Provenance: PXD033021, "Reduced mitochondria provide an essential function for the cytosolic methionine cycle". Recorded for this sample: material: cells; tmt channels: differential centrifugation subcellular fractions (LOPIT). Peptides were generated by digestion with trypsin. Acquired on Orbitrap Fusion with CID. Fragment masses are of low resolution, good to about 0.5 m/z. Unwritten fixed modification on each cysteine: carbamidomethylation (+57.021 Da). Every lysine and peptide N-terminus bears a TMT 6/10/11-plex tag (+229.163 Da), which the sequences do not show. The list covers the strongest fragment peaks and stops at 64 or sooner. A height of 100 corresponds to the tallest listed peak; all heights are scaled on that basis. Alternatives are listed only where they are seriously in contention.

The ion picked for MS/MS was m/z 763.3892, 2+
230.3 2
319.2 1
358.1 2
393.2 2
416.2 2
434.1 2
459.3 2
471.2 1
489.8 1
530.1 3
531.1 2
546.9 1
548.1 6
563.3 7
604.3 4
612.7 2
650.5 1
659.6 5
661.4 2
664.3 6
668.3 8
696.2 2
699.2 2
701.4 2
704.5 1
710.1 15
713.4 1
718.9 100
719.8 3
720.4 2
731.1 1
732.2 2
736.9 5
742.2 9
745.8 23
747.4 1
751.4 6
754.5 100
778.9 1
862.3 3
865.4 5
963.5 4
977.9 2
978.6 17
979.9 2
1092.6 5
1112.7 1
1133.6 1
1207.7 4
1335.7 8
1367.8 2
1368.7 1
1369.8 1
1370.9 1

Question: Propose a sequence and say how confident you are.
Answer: YGLTSNINDQTA [almost certain, 99%]

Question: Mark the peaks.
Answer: 319.2 [y3], 530.1 [y5-H2O], 548.1 [y5], 563.3 [b3], 664.3 [b4], 751.4 [b5], 754.5 [precursor-H2O++], 862.3 [y8], 865.4 [b6], 963.5 [y9], 978.6 [b7], 1092.6 [b8], 1207.7 [b9], 1335.7 [b10]